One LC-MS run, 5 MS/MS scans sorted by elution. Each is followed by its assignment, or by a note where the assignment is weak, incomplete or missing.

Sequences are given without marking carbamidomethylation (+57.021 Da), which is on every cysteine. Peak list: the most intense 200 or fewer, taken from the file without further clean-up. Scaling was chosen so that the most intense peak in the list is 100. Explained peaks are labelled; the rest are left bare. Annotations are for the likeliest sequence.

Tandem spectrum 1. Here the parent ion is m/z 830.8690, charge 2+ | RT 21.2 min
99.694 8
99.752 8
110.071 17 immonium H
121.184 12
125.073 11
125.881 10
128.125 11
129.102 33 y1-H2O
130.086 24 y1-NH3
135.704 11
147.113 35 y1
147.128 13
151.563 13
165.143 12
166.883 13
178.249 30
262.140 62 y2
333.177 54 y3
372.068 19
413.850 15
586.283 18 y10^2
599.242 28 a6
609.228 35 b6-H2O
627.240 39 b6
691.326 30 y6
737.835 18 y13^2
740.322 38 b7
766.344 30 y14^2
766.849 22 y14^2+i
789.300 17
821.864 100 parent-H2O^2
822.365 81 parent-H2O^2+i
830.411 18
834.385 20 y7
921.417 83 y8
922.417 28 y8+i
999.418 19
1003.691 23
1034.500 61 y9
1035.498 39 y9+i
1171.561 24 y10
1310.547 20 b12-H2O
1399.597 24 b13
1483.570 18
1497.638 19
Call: EGSTDHLSE(me)TQEADK
Match confidence: 0.85
Cleavages seen: 10 of 14 | Organism: Prevotella intermedia | Residues whose order the peaks leave open: S3-D5, T10-E12

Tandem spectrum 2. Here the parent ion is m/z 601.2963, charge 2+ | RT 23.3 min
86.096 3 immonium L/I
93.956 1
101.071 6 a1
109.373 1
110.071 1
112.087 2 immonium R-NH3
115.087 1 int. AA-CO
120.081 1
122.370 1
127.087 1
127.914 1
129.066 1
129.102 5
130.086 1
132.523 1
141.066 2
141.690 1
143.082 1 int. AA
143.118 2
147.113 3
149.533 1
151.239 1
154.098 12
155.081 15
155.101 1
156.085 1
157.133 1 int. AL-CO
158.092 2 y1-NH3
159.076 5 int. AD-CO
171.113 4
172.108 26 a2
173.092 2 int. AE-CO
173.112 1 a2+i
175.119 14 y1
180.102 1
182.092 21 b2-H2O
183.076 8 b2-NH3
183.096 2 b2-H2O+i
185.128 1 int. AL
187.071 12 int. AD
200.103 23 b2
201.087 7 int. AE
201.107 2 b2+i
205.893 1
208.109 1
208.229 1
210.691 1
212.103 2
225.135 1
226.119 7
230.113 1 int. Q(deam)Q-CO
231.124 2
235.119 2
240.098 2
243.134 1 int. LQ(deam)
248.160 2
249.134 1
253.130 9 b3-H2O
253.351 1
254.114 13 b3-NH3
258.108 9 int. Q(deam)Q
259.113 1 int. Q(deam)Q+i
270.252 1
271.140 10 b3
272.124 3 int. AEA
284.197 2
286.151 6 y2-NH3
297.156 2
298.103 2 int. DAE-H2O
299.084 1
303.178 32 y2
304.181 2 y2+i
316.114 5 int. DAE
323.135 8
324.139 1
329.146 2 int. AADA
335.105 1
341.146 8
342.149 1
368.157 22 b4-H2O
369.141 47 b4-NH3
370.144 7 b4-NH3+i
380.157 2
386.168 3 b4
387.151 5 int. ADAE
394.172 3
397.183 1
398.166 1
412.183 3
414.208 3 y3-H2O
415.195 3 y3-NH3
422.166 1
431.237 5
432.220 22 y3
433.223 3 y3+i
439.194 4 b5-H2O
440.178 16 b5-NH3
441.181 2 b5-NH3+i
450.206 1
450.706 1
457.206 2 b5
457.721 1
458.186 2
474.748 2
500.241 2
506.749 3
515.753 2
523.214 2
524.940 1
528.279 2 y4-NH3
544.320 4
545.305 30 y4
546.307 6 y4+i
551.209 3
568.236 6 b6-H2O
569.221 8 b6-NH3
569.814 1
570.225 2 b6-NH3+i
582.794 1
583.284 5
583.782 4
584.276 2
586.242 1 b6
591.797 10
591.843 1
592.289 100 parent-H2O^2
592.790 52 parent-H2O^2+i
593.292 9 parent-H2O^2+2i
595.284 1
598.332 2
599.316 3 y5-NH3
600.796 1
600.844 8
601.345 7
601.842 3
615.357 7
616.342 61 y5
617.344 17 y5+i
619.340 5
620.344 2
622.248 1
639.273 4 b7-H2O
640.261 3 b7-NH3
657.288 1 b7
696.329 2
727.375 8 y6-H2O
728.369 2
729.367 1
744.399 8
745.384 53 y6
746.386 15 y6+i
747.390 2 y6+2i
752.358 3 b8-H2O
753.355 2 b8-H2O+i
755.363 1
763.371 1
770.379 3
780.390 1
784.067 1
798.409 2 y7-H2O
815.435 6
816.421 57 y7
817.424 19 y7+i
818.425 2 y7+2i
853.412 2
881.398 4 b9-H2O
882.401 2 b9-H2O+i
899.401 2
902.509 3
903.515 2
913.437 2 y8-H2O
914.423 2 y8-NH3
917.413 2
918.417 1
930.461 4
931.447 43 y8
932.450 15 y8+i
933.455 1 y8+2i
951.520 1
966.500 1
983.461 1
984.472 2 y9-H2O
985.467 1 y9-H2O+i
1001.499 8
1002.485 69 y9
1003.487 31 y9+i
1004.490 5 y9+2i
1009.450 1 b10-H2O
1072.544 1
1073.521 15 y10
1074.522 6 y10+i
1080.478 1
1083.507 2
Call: QAADAEALQ(deam)QR
Match confidence: 0.98
Cleavages seen: 10 of 10 | Residues whose order the peaks leave open: none

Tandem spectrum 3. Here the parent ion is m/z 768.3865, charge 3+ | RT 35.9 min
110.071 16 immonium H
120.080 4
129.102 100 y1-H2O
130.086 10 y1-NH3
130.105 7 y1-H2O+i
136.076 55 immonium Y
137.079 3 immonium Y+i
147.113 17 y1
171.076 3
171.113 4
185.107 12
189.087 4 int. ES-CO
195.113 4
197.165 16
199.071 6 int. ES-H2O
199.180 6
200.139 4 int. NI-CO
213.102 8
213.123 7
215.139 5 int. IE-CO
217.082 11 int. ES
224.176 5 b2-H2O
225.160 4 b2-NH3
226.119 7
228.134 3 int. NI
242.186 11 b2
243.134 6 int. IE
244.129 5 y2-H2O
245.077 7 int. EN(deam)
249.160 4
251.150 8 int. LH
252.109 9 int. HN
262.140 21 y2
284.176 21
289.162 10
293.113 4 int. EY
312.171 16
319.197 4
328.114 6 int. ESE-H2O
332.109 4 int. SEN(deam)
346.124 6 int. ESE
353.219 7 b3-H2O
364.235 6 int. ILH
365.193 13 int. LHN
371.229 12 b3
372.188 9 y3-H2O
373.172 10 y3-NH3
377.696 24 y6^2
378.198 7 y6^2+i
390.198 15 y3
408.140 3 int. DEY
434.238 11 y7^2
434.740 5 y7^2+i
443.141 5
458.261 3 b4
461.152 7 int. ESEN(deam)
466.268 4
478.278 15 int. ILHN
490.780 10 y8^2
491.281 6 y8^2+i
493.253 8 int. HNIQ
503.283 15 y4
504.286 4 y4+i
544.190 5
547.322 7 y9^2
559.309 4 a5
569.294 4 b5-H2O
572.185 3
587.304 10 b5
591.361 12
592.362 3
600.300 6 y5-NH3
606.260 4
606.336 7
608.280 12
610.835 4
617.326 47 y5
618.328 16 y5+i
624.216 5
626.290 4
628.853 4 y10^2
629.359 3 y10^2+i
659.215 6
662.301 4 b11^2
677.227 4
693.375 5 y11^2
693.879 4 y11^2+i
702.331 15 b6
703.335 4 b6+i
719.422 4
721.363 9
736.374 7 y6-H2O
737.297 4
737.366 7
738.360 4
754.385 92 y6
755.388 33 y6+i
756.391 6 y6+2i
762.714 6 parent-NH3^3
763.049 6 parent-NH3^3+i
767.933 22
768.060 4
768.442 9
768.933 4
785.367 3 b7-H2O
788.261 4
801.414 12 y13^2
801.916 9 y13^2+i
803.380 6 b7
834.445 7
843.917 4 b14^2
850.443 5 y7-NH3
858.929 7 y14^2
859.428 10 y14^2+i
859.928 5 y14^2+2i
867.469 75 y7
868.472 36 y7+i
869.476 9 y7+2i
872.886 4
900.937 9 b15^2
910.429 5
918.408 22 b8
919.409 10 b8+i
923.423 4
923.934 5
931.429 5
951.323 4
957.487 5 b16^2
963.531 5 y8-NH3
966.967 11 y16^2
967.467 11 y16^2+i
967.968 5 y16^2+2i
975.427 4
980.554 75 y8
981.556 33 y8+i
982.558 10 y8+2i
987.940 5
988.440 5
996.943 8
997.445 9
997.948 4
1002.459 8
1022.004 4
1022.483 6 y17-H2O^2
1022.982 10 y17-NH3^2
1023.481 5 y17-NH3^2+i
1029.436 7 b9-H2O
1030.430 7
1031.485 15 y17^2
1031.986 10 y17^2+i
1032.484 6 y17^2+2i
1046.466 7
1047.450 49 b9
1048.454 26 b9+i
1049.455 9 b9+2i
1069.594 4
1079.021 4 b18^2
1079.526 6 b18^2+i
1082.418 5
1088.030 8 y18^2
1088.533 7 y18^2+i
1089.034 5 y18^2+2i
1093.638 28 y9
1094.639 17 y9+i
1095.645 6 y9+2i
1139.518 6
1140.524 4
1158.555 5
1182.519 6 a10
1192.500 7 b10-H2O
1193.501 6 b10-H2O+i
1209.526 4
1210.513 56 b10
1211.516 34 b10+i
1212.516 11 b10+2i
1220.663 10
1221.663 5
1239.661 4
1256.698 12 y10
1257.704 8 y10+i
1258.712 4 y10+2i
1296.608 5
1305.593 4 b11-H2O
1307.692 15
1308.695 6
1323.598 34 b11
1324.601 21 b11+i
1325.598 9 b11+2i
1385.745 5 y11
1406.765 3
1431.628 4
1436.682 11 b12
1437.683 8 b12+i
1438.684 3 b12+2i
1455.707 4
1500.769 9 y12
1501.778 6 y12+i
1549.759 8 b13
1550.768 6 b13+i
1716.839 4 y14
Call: KIESEN(deam)TDEYIILHNIQDK
Match confidence: 0.99
Cleavages seen: 18 of 18 | Organism: Prevotella intermedia | Residues whose order the peaks leave open: none

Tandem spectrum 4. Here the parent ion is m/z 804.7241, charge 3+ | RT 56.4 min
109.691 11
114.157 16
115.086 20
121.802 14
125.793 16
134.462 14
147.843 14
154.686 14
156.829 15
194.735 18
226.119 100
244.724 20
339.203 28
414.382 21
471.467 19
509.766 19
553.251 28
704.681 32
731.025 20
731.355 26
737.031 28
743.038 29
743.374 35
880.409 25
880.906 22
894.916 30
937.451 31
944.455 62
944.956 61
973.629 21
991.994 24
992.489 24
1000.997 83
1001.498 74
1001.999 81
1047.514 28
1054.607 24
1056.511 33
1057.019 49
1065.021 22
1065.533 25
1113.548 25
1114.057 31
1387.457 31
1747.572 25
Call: no reliable match

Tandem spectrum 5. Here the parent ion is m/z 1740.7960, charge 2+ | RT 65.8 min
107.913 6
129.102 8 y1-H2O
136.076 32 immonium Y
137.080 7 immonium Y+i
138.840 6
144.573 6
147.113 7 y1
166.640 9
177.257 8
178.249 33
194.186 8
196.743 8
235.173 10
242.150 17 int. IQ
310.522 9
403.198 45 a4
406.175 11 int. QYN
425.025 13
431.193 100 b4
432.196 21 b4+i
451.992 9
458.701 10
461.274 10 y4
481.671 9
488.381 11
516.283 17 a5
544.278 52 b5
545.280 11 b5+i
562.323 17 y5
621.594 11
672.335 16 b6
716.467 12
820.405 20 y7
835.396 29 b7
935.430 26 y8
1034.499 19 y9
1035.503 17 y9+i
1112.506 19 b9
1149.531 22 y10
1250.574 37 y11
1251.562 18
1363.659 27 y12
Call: LN(-nh3)GYIQYNYDGMELTDMLITDVDEETGKEK
Match confidence: 0.35

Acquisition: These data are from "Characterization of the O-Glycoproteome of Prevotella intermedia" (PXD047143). The sample was sourced from Prevotella intermedia ATCC 25611 = DSM 20706. Sample details: strain: ATCC 25611. Cleavage enzyme: trypsin. Data were collected on Orbitrap Fusion Lumos.